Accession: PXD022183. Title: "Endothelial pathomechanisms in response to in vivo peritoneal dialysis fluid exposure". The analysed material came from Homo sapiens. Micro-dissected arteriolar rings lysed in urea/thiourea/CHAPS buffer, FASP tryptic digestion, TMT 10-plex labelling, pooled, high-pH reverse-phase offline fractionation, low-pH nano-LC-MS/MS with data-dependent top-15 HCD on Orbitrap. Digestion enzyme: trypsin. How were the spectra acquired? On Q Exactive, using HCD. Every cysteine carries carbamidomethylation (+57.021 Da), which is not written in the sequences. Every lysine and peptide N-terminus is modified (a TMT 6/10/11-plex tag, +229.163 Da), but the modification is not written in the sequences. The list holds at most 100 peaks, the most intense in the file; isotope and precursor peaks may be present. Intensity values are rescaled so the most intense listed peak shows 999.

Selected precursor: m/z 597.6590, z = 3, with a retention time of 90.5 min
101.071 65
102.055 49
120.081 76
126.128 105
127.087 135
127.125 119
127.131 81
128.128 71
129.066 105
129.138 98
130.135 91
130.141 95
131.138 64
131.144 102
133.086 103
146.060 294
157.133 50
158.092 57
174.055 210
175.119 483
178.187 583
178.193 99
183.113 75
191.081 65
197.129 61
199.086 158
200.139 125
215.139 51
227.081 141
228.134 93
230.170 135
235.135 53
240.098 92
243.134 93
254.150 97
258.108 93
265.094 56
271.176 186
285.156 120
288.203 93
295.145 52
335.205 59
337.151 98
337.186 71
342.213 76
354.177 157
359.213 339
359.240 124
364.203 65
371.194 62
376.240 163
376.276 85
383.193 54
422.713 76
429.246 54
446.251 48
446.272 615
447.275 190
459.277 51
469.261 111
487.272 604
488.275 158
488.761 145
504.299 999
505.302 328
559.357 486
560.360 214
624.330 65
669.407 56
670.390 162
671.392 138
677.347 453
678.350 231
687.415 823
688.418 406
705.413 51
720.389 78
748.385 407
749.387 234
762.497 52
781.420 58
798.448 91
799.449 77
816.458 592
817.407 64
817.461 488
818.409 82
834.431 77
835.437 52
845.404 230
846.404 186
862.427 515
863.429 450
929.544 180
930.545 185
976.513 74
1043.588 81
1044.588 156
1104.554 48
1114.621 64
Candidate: EQW[Trp->Kynurenin]ANLEQLSAIR
Estimated probability: 0.90
Also possible: n/a
Modifications: oxidation to kynurenine on W3
Formula: C75[13C]4H128N21[15N]O25
Monoisotopic mass: 1789.9526 Da
Precursor error: +1.5 ppm
Bonds covered: 12 of 12
Source protein: Spectrin beta chain, non-erythrocytic 1 (SPTBN1, Q01082)
Protein positions: 724-736
Stretches of unproven order: none
Fragment assignments:
687.415  y6
446.272  y4
487.272  b2
816.458  y7
862.427  b5
817.461  y7 iso1
559.357  y5
175.119  y1
677.347  b3
863.429  b5 iso1
748.385  b4
688.418  y6 iso1
359.213  b1
749.387  b4 iso1
678.350  b3 iso1
845.404  b5-NH3
560.360  y5 iso1
447.275  y4 iso1
271.176  y2-NH3
846.404  b5-NH3 iso1
930.545  y8 iso1
929.544  y8
670.390  y6-NH3
488.275  b2 iso1
671.392  y6-NH3 iso1
230.170  intact tag
200.139  int. NL-CO
359.240  y3
127.125  tag reporter
469.261  b2-H2O
126.128  tag reporter
131.144  tag reporter
129.138  tag reporter
130.141  tag reporter
258.108  int. EQ
243.134  int. LE
288.203  y2
228.134  int. NL
240.098  int. EQ-H2O
798.448  y7-H2O
130.135  tag reporter
1043.588  y9
127.131  tag reporter
720.389  a4
799.449  y7-H2O iso1
834.431  a5
342.213  y3-NH3
128.128  tag reporter
101.071  imm Q
1114.621  y10
131.138  tag reporter
371.194  int. LEQ
335.205  y6-H2O²⁺
158.092  y1-NH3
669.407  y6-H2O
429.246  y4-NH3
835.437  a5 iso1
215.139  int. LE-CO
459.277  a2
102.055  imm E
1104.554  b7